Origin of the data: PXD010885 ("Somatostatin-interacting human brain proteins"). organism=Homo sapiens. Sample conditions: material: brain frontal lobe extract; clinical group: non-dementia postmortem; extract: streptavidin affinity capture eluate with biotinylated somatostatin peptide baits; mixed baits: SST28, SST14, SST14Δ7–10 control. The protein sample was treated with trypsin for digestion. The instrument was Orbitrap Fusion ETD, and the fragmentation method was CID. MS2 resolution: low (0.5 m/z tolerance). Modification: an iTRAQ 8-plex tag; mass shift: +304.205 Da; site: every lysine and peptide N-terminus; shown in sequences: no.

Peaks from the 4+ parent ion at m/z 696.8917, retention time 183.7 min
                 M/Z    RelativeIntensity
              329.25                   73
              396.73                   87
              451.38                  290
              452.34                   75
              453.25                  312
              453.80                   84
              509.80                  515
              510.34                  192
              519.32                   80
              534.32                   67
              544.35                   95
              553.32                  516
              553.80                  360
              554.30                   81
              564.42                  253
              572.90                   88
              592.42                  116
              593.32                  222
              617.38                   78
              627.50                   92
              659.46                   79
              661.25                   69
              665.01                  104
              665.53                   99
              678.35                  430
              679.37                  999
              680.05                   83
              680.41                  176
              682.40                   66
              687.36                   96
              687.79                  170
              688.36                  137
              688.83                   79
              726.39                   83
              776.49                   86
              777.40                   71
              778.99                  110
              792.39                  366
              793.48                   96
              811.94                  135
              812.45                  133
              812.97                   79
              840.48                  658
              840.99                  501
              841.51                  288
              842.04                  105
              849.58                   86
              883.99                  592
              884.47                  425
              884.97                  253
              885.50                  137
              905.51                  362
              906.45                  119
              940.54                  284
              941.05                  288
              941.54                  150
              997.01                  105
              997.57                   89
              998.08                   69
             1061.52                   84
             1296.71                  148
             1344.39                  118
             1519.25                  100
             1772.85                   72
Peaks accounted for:
y1 +K 451.38
y2 +I 564.42
y5 +GEV 849.58
y11²⁺ 776.49
y13²⁺ +GA 840.48
y14²⁺ +S 883.99
y15²⁺ +L 940.54
b5 792.39
b6 +L 905.51
b6²⁺ 453.25
b7²⁺ +L 509.80
b8²⁺ +S 553.32
b10²⁺ +GA 617.38
b18²⁺ 1061.52
y4²⁺ or b5²⁺ 396.73
y12²⁺ or b13²⁺ 811.94
b17²⁺ or y16²⁺ 997.01
y1 isotope 452.34
b5 isotope 793.48
b6 isotope 906.45
Proposed sequence: ESGDVLLSGAEIFAELGEVIK [0.99]
Mods: only the fixed ones
Monoisotopic mass: 2783.5418 Da
Error: -1.5 ppm
Share of listed intensity explained: 41%
Bond coverage: 9 of 20
Organism: Homo sapiens
Precursor neutral mass: 2783.538 Da